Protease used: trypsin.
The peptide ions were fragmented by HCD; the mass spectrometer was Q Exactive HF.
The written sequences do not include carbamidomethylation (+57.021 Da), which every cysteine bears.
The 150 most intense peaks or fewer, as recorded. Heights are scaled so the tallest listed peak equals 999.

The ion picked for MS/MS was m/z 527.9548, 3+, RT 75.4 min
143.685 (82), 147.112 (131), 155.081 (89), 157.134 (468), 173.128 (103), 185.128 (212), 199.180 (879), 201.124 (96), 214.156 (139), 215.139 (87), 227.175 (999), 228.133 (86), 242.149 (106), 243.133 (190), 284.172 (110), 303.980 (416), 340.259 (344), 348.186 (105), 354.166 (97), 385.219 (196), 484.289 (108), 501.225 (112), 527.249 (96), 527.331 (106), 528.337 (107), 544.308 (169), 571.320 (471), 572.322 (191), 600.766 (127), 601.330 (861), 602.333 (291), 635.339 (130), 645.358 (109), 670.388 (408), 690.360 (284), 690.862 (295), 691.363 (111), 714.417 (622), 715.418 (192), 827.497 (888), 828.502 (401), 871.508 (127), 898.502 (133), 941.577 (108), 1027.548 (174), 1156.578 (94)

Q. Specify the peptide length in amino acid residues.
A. Length: 14 residues.

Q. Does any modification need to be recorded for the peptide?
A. No, nothing to report.

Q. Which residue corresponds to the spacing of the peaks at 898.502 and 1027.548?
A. Between the peaks lies a gap of 129.046, matching glutamate (E), for which the residue mass is 129.043.

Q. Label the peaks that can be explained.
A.
m/z 571.320: y5
m/z 157.134: a2
m/z 670.388: y6
m/z 690.862: y12-NH3++
m/z 690.360: y12-H2O++
m/z 185.128: b2
m/z 385.219: y3
m/z 572.322: y5 isotope
m/z 1027.548: y9
m/z 898.502: y8
m/z 147.112: y1
m/z 635.339: y11++
m/z 691.363: y12-NH3++ isotope
m/z 284.172: y2
m/z 484.289: y4
m/z 1156.578: y10

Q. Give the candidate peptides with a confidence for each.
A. ALQLEEDIVSVTHK 99%

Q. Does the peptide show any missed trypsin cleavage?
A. Zero.

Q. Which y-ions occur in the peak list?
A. y1, y2, y3, y4, y5, y6, y8, y9, y10 and y11.

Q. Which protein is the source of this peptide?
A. Tax1-binding protein 1 homolog (TAX1BP1, Q2KJE0), residues 231 to 244.

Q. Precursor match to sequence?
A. By calculation the m/z is 527.9543, which means an error of +1.0 ppm.